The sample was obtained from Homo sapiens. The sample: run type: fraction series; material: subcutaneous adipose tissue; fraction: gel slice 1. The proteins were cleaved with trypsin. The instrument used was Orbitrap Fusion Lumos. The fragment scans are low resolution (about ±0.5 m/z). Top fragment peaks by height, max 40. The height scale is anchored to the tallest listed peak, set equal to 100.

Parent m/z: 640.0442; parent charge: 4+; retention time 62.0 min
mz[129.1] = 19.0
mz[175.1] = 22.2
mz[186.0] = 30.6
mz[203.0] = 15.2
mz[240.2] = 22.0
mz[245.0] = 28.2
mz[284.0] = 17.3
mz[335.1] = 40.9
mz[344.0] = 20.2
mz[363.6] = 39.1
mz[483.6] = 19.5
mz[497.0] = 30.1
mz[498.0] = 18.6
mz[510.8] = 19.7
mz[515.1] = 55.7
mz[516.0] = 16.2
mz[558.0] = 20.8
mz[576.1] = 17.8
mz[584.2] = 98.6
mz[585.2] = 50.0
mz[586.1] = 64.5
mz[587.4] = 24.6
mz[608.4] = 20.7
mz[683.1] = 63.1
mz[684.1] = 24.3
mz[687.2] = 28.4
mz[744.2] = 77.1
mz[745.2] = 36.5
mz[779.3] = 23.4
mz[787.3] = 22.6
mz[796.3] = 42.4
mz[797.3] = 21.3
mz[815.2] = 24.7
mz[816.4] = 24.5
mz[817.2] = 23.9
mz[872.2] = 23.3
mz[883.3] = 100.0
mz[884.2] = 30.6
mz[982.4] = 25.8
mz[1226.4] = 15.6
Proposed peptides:
- RQDDATGAGQDSEN[Deamidated]EVSLVSGHQR | 0.80
Labelled peaks: 129.1: a1, 175.1: y1, 344.0: b6^2, 497.0: y4, 515.1: b4, 516.0: b4 13C, 558.0: b11^2, 584.2: y5, 585.2: y5 13C, 586.1: b5, 683.1: y6, 684.1: y6 13C, 687.2: b6, 744.2: b7, 745.2: b7 13C, 787.3: a8, 796.3: y7, 797.3: y7 13C, 815.2: b8, 883.3: y8, 884.2: y8 13C, 982.4: y9, 1226.4: y11